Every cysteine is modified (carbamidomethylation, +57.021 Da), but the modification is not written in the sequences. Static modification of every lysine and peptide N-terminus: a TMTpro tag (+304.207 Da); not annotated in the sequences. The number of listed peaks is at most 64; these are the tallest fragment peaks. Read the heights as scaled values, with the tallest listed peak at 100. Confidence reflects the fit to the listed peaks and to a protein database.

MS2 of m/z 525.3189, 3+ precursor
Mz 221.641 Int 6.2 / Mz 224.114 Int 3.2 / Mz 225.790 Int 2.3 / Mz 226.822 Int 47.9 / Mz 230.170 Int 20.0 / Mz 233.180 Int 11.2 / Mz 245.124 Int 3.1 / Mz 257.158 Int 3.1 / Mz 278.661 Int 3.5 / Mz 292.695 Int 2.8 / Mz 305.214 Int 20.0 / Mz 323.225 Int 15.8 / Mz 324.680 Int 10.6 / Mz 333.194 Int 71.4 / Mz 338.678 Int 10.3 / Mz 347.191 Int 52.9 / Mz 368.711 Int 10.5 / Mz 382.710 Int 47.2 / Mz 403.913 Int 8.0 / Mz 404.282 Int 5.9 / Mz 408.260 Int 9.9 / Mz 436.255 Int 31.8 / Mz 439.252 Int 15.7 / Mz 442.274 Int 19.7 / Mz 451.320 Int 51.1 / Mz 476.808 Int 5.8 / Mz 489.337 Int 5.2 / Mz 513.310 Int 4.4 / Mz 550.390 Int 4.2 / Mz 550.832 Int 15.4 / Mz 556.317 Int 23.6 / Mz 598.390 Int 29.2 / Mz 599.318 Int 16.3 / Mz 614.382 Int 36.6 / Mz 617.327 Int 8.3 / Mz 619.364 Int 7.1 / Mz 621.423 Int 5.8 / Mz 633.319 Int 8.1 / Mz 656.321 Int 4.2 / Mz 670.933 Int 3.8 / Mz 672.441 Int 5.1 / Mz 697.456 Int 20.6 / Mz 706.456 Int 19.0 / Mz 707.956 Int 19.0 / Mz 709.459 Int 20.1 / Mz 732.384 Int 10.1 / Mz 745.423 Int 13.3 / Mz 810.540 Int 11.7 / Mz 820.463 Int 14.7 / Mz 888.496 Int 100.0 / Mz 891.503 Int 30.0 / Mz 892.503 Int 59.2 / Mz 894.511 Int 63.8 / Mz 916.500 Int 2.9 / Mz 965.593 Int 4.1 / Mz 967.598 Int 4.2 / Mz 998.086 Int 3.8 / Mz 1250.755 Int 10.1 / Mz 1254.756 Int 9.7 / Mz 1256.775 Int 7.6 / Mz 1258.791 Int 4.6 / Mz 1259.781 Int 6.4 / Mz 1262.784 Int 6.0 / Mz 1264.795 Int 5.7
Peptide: HNHALVFK (secure, 99%)
PTMs: only the fixed ones
Calculated mass: 1572.9386 Da
Mass error: -2.4 ppm
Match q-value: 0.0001
Precursor neutral mass: 1572.935 Da
Matched peaks: [(221.64, "b(1)^2"), (278.66, "b(2)^2"), (305.21, "tag ion"), (338.68, "b(3)-NH3^2"), (347.19, "b(3)^2"), (382.71, "b(4)^2"), (439.25, "b(5)^2"), (442.27, "b(1)"), (451.32, "y(1)"), (556.32, "b(2)"), (598.39, "y(2)"), (697.46, "y(3)"), (810.54, "y(4)")]

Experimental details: Proteins were digested with trypsin. The instrument used was Orbitrap Fusion Lumos.